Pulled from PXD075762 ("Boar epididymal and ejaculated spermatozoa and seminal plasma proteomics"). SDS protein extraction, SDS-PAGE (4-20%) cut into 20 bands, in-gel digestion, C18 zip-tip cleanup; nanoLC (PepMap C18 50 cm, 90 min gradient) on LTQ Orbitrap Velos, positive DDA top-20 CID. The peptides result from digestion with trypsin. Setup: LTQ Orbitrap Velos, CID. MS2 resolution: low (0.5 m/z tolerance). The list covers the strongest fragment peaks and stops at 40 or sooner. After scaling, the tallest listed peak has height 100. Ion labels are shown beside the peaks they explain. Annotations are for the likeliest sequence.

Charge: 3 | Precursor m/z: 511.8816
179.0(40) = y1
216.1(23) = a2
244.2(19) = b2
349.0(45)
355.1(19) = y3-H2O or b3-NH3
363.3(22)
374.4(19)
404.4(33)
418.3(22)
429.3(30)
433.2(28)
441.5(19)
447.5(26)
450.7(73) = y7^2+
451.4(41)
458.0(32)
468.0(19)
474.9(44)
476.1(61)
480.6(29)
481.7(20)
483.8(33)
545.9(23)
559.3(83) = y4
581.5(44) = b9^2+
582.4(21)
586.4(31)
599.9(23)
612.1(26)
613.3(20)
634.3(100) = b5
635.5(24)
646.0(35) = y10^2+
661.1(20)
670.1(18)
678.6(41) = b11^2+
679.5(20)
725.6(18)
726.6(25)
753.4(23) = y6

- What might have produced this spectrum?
  1. NEKFDFGHWGHC(cam) (0.99)

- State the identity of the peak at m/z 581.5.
  m/z 581.5 is assigned as b9^2+, that is, the first 9 residues (NEKFDFGHW), charge 2+.